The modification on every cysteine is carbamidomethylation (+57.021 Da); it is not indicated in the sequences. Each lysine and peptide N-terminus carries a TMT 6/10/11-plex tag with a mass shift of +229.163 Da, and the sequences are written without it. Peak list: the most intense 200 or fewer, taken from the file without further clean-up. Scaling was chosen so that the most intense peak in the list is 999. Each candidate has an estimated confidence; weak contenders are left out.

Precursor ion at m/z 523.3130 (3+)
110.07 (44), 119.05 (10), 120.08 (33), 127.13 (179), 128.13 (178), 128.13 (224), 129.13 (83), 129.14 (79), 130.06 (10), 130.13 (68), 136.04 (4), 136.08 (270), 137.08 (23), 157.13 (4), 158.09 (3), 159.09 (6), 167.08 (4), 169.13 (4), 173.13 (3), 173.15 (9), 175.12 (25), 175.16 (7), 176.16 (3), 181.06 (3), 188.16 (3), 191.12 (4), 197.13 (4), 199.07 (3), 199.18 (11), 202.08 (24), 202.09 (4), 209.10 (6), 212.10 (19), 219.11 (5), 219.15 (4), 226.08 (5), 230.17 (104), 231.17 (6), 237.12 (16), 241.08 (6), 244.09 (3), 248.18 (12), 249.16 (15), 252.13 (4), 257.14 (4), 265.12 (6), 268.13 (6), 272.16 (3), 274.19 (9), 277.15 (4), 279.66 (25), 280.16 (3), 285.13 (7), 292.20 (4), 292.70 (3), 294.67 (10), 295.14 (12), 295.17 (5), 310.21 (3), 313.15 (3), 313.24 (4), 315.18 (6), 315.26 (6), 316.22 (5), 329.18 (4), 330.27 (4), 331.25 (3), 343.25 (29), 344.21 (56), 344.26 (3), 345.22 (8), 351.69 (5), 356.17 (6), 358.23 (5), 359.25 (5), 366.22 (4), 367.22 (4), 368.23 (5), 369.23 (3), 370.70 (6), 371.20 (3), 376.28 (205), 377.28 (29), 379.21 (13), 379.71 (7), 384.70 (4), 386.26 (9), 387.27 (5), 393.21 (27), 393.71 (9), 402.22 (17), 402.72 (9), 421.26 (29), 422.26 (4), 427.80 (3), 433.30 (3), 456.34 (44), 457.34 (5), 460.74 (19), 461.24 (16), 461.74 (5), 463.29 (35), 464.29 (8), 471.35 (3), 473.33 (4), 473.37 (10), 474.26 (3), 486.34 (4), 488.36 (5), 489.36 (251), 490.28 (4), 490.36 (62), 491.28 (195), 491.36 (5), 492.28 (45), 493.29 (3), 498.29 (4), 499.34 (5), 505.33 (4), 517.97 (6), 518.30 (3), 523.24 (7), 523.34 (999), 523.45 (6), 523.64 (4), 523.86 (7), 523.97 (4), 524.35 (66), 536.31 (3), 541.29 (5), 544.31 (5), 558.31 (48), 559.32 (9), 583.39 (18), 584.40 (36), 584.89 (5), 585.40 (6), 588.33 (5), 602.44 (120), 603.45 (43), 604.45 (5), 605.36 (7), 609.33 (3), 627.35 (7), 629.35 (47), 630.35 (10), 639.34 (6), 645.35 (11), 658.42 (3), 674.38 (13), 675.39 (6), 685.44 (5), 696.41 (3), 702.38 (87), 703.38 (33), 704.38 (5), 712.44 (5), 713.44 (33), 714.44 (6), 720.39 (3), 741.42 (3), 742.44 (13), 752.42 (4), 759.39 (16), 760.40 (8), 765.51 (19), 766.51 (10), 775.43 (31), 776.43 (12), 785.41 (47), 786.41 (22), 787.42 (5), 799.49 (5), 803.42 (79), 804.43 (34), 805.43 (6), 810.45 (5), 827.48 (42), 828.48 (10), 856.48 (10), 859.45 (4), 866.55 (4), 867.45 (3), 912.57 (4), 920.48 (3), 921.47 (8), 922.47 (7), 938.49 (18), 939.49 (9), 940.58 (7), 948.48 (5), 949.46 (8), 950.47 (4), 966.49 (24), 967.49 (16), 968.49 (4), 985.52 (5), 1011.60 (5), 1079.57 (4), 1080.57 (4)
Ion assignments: 136.08 (immonium Y), 489.36 (y2), 128.13 (reporter), 376.28 (y1), 491.28 (b2), 127.13 (reporter), 128.13 (reporter), 602.44 (y3), 230.17 (tag ion), 702.38 (b4), 129.13 (reporter), 129.14 (reporter), 803.42 (b5), 130.13 (reporter), 490.36 (y2 13C), 344.21 (b1), 785.41 (b5-18), 492.28 (b2 13C), 603.45 (y3 13C), 463.29 (a2), 804.43 (b5 13C), 120.08 (immonium F), 703.38 (b4 13C), 775.43 (a5), 377.28 (y1 13C), 966.49 (b6), 137.08 (immonium Y 13C), 786.41 (b5-18 13C), 765.51 (y4), 212.10 (int PN), 938.49 (a6), 967.49 (b6 13C), 237.12 (int TY-28), 249.16 (int YI-28), 674.38 (a4), 295.14 (int PNT-18), 776.43 (a5 13C), 766.51 (y4 13C), 939.49 (a6 13C), 949.46 (b6-17), 464.29 (a2 13C), 345.22 (b1 13C), 265.12 (int TY), 231.17 (tag ion 13C), 675.39 (a4 13C), 805.43 (b5 13C2), 359.25 (y1-17), 787.42 (b5-18 13C2), 588.33 (b3), 704.38 (b4 13C2), 604.45 (y3 13C2), 948.48 (b6-18), 491.36 (y2 13C2), 316.22 (a1), 968.49 (b6 13C2), 866.55 (y5), 950.47 (b6-17 13C), 1080.57 (b7 13C), 277.15 (int YI), 1079.57 (b7), 493.29 (b2 13C2), 474.26 (b2-17), 471.35 (y2-18), 313.15 (int PNT)
Leading candidate: NFPNTYIIK 99%
Modifications: only the fixed ones
Molecular formula: C69[13C]8H120N14[15N]2O18
Theoretical neutral mass: 1566.9176 Da
Mass error: -0.2 ppm
Cleavages seen: 8 of 8
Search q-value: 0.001
Protein: Putative beta-lactamase-inhibitor-like PepSY-like domain-containing protein (EU348_13035, A0A411DU23)
Measured neutral mass: 1566.917 Da

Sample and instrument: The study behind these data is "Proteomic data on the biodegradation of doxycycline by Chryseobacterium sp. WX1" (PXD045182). This one is from Chryseobacterium sp. P567. The sample: strain: WX1; material: cells; time: 24 h; medium: doxycycline degradation medium. For digestion, trypsin was used. The fragmentation method was HCD, and the measurements were made on Orbitrap Exploris 480.